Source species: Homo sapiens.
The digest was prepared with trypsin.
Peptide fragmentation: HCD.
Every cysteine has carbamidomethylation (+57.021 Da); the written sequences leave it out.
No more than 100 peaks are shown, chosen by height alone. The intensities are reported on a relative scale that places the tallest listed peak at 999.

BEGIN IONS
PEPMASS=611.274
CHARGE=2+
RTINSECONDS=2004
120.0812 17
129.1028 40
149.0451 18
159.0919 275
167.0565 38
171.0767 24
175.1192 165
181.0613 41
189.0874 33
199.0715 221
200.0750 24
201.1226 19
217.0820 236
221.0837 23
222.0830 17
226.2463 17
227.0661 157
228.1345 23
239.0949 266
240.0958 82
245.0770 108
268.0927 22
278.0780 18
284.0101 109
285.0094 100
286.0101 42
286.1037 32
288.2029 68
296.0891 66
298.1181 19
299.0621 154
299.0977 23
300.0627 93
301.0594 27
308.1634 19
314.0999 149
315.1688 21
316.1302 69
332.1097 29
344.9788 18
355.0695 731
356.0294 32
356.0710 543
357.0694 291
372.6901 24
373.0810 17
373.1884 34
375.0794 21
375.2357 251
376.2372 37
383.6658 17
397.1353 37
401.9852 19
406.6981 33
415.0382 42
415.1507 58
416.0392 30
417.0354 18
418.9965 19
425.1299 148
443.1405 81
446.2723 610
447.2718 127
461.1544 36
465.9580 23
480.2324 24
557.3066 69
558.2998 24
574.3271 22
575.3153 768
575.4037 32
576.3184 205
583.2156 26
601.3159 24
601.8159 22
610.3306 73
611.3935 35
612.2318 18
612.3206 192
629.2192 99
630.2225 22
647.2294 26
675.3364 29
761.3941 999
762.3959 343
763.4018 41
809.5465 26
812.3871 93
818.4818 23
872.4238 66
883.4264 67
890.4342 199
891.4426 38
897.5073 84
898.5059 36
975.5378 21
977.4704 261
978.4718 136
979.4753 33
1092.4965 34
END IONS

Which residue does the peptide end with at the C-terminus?
Residue: arginine (R).

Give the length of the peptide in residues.
The peptide is 10 residues long.

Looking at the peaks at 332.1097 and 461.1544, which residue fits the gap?
Gap of 129.0447 observed, consistent with residue mass 129.0426 for glutamate (E).

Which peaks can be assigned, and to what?
175.12 y1, 288.20 y2, 375.24 y3, 446.27 y4, 575.32 y5, 761.39 y6, 890.43 y7, 977.47 y8, 1092.50 y9, 245.08 b2, 332.11 b3, 461.15 b4, 647.23 b5, 557.31 y5-H2O, 372.69 y6-NH3^2+, 872.42 y7-H2O, 480.23 y8-H2O^2+, 227.07 b2-H2O, 314.10 b3-H2O, 443.14 b4-H2O, 629.22 b5-H2O, 217.08 a2, 201.12 SL internal, 298.12 EW-H2O internal, 316.13 EW internal, 159.09 imm. W, 376.24 y3 isotope, 447.27 y4 isotope, 576.32 y5 isotope, 630.22 b5-H2O isotope, 762.40 y6 isotope, 763.40 y6 2nd isotope, 891.44 y7 isotope, 978.47 y8 isotope, 979.48 y8 2nd isotope

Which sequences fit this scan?
EDSEWQ(+0.98)ASLR - confident

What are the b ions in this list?
b2, b3, b4 and b5.

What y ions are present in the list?
y1, y2, y3, y4, y5, y6, y7, y8 and y9.

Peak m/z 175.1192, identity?
m/z 175.1192 is assigned as y1, that is, the last residue (R), charge 1+.

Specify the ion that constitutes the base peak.
The signal at m/z 761.3941 is annotated y6: the last 6 residues (WQASLR), charge 1+.